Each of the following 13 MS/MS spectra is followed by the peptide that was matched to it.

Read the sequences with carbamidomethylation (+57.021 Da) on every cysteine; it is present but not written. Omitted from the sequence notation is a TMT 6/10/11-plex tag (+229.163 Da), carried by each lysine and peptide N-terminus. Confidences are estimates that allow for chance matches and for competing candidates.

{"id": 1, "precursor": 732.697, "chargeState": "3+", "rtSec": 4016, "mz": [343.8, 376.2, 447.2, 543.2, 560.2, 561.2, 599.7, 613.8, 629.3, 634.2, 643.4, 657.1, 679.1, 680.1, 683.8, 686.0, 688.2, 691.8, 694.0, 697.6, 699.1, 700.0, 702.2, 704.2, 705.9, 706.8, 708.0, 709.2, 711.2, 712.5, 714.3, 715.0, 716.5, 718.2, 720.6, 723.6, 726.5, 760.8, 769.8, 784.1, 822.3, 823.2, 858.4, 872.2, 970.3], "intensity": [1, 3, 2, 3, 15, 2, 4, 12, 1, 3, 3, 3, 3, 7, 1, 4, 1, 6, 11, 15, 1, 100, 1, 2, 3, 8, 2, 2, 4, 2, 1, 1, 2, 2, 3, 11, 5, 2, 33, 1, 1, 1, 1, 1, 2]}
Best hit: RAETFGGYDSVGS(ph)PSK (0.98)
Annotation: 376.2 -> y1; 560.2 -> y3; 561.2 -> y3+i; 613.8 -> b9(2+); 657.1 -> b10(2+); 697.6 -> b11-H2O(2+); 700.0 -> parent-H3PO4(3+); 709.2 -> y4-H2O; 769.8 -> b13-H3PO4(2+); 970.3 -> y7

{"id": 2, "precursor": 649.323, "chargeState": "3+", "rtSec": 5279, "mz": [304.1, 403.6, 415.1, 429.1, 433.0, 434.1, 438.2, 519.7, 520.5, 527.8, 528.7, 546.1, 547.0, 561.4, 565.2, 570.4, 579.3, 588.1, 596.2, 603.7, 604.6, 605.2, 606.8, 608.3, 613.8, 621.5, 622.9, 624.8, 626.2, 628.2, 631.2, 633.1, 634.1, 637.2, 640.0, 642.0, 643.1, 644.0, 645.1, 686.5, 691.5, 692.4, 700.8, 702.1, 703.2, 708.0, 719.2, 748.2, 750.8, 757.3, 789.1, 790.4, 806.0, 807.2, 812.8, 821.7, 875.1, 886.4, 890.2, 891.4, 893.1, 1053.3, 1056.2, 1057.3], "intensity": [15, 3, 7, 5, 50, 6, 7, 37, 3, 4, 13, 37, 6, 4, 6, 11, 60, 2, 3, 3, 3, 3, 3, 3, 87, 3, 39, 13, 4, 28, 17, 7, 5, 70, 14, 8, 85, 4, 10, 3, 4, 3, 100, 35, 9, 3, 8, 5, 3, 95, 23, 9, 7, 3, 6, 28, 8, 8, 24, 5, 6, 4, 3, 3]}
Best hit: DSSSLSSYTSGVLEER (0.99)
Annotation: 304.1 -> y2; 433.0 -> y3; 434.1 -> y3+i; 519.7 -> b8-H2O(2+); 528.7 -> b8(2+); 546.1 -> y4; 547.0 -> y4+i; 570.4 -> y10(2+) or b9-H2O(2+); 579.3 -> b9(2+); 588.1 -> b4-H2O; 622.9 -> b10(2+); 628.2 -> y5-NH3; 643.1 -> parent-H2O(3+); 645.1 -> y5; 700.8 -> b12(2+); 702.1 -> y6; 703.2 -> y6+i; 719.2 -> b5; 757.3 -> b13(2+); 789.1 -> y7; 821.7 -> b14(2+); 886.4 -> b15(2+); 890.2 -> y8; 891.4 -> y8+i; 1053.3 -> y9; 1056.2 -> b8

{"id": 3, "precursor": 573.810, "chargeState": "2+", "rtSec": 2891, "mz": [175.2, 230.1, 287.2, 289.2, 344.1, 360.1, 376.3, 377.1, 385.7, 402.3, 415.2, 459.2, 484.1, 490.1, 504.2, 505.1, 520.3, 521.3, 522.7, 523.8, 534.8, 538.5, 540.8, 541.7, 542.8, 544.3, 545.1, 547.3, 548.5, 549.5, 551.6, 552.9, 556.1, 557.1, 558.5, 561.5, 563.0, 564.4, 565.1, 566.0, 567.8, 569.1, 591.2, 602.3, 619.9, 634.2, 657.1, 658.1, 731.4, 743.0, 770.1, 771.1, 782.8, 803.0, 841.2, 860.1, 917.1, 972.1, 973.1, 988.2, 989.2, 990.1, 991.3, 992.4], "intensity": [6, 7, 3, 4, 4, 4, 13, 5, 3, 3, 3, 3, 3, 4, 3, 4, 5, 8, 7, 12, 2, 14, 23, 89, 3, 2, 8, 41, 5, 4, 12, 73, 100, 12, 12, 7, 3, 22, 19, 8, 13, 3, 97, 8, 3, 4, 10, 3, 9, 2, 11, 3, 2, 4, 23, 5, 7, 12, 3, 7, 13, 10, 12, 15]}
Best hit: GGPDTLAMR (0.99)
Annotation: 344.1 -> b2; 490.1 -> y4; 556.1 -> b4; 557.1 -> b4+i; 564.4 -> parent-H2O(2+); 591.2 -> y5; 657.1 -> b5; 658.1 -> b5+i; 770.1 -> b6; 771.1 -> b6+i; 841.2 -> b7; 860.1 -> y8; 972.1 -> b8; 973.1 -> b8+i

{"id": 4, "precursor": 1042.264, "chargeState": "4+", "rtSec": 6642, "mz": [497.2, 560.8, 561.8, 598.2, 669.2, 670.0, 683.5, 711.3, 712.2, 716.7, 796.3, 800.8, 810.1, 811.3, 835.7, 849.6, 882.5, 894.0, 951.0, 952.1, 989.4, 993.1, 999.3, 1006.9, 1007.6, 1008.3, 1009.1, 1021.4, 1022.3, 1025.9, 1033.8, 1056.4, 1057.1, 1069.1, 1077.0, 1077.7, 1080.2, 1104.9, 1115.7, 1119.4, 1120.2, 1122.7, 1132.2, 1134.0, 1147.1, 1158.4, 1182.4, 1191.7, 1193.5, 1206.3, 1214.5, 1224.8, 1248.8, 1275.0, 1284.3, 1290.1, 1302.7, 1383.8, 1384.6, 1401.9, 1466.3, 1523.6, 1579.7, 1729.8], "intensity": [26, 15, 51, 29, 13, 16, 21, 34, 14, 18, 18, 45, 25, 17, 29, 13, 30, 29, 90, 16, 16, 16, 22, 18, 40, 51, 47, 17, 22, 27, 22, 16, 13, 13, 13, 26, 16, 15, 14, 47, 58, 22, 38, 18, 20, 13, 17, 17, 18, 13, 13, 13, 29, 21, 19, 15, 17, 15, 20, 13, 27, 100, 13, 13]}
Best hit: EIKYEPFSFADDIGSNNCGYYDLQAVLTHQGR (0.99)
Annotation: 497.2 -> y4; 561.8 -> y10(2+) or b5(2+); 598.2 -> y5; 683.5 -> b7(2+); 711.3 -> y6; 712.2 -> y6+i; 800.8 -> b9(2+); 835.7 -> b10(2+); 951.0 -> b12(2+); 1007.6 -> b13(2+); 1077.0 -> y19(2+); 1122.7 -> y10; 1134.0 -> y20(2+); 1193.5 -> b17(2+); 1248.8 -> y22(2+); 1284.3 -> y23(2+); 1383.8 -> b20(2+); 1523.6 -> y27(2+)

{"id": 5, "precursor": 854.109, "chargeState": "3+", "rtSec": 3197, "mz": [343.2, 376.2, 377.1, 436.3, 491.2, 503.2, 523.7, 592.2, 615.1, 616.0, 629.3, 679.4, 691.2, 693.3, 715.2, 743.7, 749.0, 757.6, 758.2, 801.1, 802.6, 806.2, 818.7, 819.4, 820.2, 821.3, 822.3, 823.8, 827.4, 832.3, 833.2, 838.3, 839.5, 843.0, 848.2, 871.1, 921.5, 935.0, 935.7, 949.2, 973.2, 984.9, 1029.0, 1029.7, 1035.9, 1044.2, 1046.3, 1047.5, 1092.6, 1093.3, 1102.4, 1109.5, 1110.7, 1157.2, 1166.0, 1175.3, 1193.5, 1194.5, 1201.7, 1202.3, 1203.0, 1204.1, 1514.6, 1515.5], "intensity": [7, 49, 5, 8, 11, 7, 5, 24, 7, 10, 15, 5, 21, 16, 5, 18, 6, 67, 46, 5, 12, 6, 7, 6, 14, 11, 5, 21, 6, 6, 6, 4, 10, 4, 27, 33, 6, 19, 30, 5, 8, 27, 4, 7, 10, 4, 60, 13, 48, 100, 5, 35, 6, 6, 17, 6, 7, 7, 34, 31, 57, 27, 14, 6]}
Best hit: LCIVRPCEQEPEEVTDK (0.99)
Annotation: 343.2 -> b1; 376.2 -> y1; 377.1 -> y1+i; 436.3 -> b5(2+); 491.2 -> y2; 503.2 -> b2; 523.7 -> y7(2+); 592.2 -> y3; 616.0 -> b3 or y13(3+); 629.3 -> b8(2+); 691.2 -> y4; 693.3 -> b9(2+); 715.2 -> b4; 757.6 -> b10(2+); 806.2 -> b11(2+); 820.2 -> y5; 848.2 -> parent-H2O(3+); 871.1 -> b12(2+); 935.7 -> b13(2+); 949.2 -> y6; 984.9 -> b14(2+); 1035.9 -> b15(2+); 1046.3 -> y7; 1047.5 -> y7+i; 1093.3 -> b16(2+); 1109.5 -> y16(2+); 1175.3 -> y8; 1514.6 -> b10; 1515.5 -> b10+i

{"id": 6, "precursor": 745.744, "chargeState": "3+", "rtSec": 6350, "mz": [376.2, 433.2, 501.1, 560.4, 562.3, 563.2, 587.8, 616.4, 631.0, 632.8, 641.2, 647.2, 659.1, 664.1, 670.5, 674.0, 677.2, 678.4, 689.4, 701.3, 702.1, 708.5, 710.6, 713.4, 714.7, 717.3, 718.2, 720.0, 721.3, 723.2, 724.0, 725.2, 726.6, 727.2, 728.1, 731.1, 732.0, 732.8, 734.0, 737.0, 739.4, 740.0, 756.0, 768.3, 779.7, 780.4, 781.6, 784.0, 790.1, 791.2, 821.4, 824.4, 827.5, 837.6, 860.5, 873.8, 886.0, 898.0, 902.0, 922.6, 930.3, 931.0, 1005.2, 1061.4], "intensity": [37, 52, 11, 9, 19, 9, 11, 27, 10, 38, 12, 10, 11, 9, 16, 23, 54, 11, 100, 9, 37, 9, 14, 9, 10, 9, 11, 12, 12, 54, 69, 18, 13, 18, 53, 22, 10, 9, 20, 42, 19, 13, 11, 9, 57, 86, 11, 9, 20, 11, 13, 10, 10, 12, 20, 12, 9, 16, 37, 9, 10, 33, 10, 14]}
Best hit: FVSSPEEILDVIDEGK (0.99)
Annotation: 376.2 -> y1; 433.2 -> y2; 562.3 -> y3; 674.0 -> b10(2+); 677.2 -> y4; 678.4 -> y4+i; 723.2 -> b11(2+); 780.4 -> b12(2+); 837.6 -> b13(2+); 902.0 -> b14(2+); 931.0 -> b15(2+)

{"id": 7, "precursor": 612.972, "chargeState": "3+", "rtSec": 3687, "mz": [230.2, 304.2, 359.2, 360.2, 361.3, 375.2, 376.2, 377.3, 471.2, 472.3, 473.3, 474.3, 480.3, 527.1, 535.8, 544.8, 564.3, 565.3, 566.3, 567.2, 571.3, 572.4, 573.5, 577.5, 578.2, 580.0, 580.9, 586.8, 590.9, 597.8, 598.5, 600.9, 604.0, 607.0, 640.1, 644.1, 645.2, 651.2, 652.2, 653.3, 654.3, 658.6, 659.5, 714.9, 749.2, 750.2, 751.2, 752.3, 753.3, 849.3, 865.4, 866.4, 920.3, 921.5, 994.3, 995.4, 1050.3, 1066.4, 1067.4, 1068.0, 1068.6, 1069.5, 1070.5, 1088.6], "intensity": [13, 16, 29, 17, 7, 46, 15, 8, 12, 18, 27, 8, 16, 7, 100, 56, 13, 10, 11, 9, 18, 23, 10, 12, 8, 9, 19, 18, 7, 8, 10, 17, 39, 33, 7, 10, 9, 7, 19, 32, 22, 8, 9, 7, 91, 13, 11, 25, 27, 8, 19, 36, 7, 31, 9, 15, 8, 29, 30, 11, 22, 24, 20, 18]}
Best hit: LALSEDTEPSSSESR (0.90)
Annotation: 375.2 -> y7(2+); 480.3 -> b7(2+); 535.8 -> b8-H2O(2+); 544.8 -> b8(2+); 607.0 -> parent-H2O(3+); 652.2 -> y6; 714.9 -> b12-H2O(2+); 749.2 -> y7; 750.2 -> y7+i; 1088.6 -> b8

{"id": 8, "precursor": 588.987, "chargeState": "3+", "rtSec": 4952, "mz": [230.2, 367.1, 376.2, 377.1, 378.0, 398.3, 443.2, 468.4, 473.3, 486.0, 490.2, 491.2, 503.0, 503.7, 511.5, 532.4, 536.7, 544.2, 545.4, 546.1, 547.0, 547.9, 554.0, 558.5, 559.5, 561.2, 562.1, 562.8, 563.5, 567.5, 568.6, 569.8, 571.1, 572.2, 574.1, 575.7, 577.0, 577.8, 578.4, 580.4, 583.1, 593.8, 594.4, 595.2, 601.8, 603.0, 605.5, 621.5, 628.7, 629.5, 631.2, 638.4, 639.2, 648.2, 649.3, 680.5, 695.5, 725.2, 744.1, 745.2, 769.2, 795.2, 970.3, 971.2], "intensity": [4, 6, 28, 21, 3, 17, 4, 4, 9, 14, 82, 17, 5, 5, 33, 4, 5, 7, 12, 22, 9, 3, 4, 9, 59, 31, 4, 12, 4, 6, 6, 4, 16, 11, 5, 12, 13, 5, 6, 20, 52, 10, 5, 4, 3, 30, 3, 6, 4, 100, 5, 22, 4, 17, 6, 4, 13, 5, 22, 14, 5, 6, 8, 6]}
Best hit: AAWWPEFSANK (0.99)
Annotation: 376.2 -> y1; 398.3 -> y5(2+); 486.0 -> b6(2+); 490.2 -> y2; 491.2 -> y2+i; 511.5 -> y7(2+); 559.5 -> b7(2+); 561.2 -> y3; 562.1 -> y3+i; 583.1 -> parent-H2O(3+); 593.8 -> b8-H2O(2+); 603.0 -> b8(2+); 629.5 -> b9-H2O(2+); 631.2 -> y4-NH3; 638.4 -> b9(2+); 648.2 -> y4; 649.3 -> y4+i; 695.5 -> b10(2+); 744.1 -> b4; 795.2 -> y5; 970.3 -> b6; 971.2 -> b6+i

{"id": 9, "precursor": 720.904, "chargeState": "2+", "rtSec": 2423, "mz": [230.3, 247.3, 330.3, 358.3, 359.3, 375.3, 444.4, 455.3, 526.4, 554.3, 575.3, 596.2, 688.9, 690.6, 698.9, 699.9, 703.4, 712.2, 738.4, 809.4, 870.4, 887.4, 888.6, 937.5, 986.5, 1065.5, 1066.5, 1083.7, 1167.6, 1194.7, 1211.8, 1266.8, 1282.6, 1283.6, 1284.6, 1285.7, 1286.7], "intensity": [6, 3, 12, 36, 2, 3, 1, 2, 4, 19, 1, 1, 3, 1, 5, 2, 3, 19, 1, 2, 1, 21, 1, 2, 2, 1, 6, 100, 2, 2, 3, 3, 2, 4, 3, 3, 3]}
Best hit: QPVPSAQETVR (0.99)
Annotation: 330.3 -> a1; 358.3 -> b1; 359.3 -> b1+i; 375.3 -> y3; 455.3 -> b2; 526.4 -> a3; 554.3 -> b3; 703.4 -> y6; 712.2 -> parent-H2O(2+); 809.4 -> b6; 887.4 -> y8; 888.6 -> y8+i; 937.5 -> b7; 1083.7 -> y10; 1167.6 -> b9; 1266.8 -> b10

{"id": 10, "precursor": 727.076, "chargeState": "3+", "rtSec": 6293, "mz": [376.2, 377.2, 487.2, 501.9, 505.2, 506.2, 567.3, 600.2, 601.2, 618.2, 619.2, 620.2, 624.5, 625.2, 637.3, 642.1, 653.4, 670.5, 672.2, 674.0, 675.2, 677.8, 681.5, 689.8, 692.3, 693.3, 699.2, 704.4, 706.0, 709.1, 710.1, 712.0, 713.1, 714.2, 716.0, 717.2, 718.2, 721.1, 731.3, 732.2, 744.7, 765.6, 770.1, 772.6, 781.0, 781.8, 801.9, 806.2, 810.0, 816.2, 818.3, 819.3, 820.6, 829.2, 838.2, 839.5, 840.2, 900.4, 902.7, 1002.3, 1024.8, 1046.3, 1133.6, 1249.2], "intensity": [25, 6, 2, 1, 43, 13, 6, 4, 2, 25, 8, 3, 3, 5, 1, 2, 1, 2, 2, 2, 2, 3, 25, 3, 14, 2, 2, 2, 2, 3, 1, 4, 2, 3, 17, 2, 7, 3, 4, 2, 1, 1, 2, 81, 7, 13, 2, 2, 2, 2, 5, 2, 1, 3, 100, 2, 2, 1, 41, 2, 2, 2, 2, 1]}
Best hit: LLTCVEGMDLSLLEK (0.99)
Annotation: 376.2 -> y1; 377.2 -> y1+i; 487.2 -> y2-H2O; 505.2 -> y2; 506.2 -> y2+i; 567.3 -> b8(2+); 600.2 -> y3-H2O; 601.2 -> y3-H2O+i; 618.2 -> y3; 619.2 -> y3+i; 672.2 -> b10-H2O(2+); 681.5 -> b10(2+); 699.2 -> b4-H2O; 714.2 -> y4-NH3; 716.0 -> b11-H2O(2+); 721.1 -> parent-H2O(3+); 731.3 -> y4; 732.2 -> y4+i; 772.6 -> b12-H2O(2+); 781.8 -> b12(2+); 818.3 -> y5; 819.3 -> y5+i; 838.2 -> b13(2+); 902.7 -> b14(2+)

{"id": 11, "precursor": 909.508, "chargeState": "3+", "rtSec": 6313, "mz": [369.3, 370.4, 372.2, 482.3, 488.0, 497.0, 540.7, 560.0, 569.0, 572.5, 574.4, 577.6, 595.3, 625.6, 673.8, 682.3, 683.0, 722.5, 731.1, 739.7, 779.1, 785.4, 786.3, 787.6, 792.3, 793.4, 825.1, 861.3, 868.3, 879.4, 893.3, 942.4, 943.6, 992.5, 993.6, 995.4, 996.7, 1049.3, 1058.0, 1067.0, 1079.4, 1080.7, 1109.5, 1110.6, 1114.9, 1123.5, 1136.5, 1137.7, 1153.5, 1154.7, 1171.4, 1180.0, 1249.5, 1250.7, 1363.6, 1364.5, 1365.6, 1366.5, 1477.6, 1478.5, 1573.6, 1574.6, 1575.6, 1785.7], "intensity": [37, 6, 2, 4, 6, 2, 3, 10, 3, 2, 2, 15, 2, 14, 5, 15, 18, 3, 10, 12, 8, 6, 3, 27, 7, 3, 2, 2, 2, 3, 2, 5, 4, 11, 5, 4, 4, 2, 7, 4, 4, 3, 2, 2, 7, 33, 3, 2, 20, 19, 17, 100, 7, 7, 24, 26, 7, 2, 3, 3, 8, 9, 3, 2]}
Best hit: FSTGGLSISGLNPLPNPSYLLPPR (0.99)
Annotation: 369.3 -> y3; 370.4 -> y3+i; 482.3 -> y4; 577.6 -> y10(2+); 595.3 -> y5; 682.3 -> y12(2+) or b12(2+); 731.1 -> b13(2+); 739.7 -> y13(2+); 787.6 -> b14(2+); 792.3 -> b6; 793.4 -> b6+i; 861.3 -> b7-H2O; 879.4 -> b7; 942.4 -> y8; 992.5 -> b8; 993.6 -> b8+i; 1079.4 -> b9; 1123.5 -> b20(2+); 1153.5 -> y10; 1180.0 -> b21(2+); 1363.6 -> b12 or y12; 1477.6 -> y13; 1573.6 -> b14; 1574.6 -> b14+i

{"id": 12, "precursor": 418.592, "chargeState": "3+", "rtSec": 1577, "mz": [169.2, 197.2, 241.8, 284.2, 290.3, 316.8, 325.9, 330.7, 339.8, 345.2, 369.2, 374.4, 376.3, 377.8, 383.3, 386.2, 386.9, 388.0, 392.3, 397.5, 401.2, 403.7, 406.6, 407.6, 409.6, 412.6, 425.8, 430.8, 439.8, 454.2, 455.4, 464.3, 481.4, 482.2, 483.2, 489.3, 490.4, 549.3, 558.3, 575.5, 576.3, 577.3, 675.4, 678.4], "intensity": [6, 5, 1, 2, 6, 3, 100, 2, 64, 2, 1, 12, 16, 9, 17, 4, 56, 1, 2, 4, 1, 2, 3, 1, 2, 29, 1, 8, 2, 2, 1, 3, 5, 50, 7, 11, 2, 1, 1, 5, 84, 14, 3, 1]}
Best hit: DHPVSLK (0.99)
Annotation: 290.3 -> b3(2+); 330.7 -> b4-H2O(2+); 339.8 -> b4(2+); 345.2 -> b1; 374.4 -> b5-H2O(2+); 376.3 -> y1; 377.8 -> y5-H2O(2+); 383.3 -> b5(2+); 386.9 -> y5(2+); 412.6 -> parent-H2O(3+); 430.8 -> b6-H2O(2+); 439.8 -> b6(2+); 454.2 -> a2; 482.2 -> b2; 483.2 -> b2+i; 489.3 -> y2; 490.4 -> y2+i; 576.3 -> y3; 577.3 -> y3+i; 675.4 -> y4; 678.4 -> b4

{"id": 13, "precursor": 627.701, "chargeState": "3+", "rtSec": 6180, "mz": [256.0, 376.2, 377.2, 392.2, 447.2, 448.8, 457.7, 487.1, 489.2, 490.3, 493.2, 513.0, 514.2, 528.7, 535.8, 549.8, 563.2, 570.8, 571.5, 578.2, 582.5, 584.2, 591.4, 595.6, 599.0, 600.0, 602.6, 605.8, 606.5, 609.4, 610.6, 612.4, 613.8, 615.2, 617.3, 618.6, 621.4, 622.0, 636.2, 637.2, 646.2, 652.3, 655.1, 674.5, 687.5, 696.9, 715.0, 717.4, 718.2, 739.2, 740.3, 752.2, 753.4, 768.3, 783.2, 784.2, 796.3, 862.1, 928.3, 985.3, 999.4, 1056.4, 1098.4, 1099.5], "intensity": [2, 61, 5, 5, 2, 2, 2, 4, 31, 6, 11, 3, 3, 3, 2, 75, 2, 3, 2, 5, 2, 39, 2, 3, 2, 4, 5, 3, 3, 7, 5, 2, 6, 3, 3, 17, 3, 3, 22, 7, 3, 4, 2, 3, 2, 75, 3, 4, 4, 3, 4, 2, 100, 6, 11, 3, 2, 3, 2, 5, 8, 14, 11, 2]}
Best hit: LNVDQDALFFLK (0.99)
Annotation: 376.2 -> y1; 377.2 -> y1+i; 489.2 -> y2; 490.3 -> y2+i; 493.2 -> b7(2+); 549.8 -> b8(2+); 605.8 -> y8(2+); 636.2 -> y3; 637.2 -> y3+i; 696.9 -> b10(2+); 753.4 -> b11(2+); 783.2 -> y4; 784.2 -> y4+i; 985.3 -> b7; 1098.4 -> b8; 1099.5 -> b8+i

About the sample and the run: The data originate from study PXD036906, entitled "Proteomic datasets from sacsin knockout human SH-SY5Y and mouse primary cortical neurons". The sample analysed here came from Mus musculus. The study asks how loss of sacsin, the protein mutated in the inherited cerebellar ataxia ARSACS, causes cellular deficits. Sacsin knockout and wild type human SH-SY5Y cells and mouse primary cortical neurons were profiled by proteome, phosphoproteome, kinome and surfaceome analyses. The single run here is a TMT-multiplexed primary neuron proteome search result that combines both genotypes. Enzymatic digestion was performed using trypsin. Fragmentation technique: CID. Low-resolution MS/MS; allow 0.5 m/z on fragment masses.